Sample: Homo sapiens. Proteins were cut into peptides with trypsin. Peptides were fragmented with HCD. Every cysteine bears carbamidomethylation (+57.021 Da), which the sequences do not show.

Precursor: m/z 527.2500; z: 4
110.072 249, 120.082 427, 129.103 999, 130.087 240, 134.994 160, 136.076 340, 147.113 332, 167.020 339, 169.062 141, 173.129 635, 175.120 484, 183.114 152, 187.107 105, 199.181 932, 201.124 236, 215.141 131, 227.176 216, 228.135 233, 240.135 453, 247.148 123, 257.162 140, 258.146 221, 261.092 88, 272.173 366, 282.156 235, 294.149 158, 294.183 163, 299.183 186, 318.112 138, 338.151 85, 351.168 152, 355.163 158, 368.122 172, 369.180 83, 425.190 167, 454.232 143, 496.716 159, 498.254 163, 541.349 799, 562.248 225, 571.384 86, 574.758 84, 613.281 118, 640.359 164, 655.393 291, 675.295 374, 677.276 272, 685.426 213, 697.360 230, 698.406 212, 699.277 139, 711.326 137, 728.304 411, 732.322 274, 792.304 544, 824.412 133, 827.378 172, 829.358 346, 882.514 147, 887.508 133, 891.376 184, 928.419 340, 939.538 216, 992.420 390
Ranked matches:
- IIEKDVMEGVTVDDHMM[Oxidation]K (80%)
- IIEKDVMEGVTVDDHM[Oxidation]MK (10%)
Source protein: DBIRD complex subunit ZNF326 (ZNF326, Q5BKZ1)
Position in protein: 384-401
Species: Homo sapiens
Fragment matches for the first candidate:
| m/z | ion |
|---|---|
| 129.103 | y_1-H2O |
| 199.181 | a_2 |
| 792.304 | y_6 |
| 240.135 | internal GVT-H2O |
| 728.304 | y_6-CH4SO |
| 992.420 | y_8 |
| 928.419 | y_8-CH4SO |
| 147.113 | y_1 |
| 677.276 | y_5 |
| 110.072 | immonium H |
| 130.087 | y_1-NH3 |
| 562.248 | y_4 |
| 258.146 | internal GVT |
| 227.176 | b_2 |
| 698.406 | b_6 |
| 891.376 | y_7 |
| 827.378 | y_7-CH4SO |
| 368.122 | internal DDH |
| 425.190 | y_3 |
| 498.254 | y_4-CH4SO |
| 496.716 | y_8++ |
| 294.149 | y_2 |
| 318.112 | internal MEG |
| 613.281 | y_5-CH4SO |
| 574.758 | y_10++ |